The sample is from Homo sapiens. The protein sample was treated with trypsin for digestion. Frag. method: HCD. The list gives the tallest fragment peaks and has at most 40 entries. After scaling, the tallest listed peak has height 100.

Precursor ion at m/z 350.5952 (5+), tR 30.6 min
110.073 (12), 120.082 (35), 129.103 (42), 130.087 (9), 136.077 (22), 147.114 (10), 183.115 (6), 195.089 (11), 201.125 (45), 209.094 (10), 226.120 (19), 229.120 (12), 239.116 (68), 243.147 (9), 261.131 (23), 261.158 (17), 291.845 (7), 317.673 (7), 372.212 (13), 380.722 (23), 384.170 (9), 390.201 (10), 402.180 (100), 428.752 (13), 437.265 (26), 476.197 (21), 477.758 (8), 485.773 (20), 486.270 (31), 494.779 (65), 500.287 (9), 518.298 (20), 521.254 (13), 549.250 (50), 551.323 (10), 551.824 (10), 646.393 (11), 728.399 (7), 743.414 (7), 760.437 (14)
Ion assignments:
  147.11 y1
  261.16 y2
  390.20 y3
  518.30 y4
  646.39 y5
  760.44 y6
  380.72 y6²⁺
  437.27 y7²⁺
  291.85 y7³⁺
  494.78 y8²⁺
  551.32 y9²⁺
  201.13 b2
  129.10 y1-H2O
  130.09 y1-NH3
  243.15 y2-H2O
  500.29 y4-H2O
  743.41 y6-NH3
  372.21 y6-NH3²⁺
  428.75 y7-NH3²⁺
  485.77 y8-H2O²⁺
  486.27 y8-NH3²⁺
  183.12 b2-H2O
  229.12 internal ID
  239.12 internal TH
  384.17 internal THY-H2O
  402.18 internal THY
  549.25 internal THYF
  110.07 immonium H
  120.08 immonium F
  136.08 immonium Y
  551.82 y9²⁺+i
Rank 1: VTHYFIDLNKKENK - high, 99%
Precursor mass error: +7.9 ppm
Matched intensity: 86%
Source protein: Phytanoyl-CoA hydroxylase-interacting protein (PHYHIP, Q92561)
Protein positions: 34-47
Organism: Homo sapiens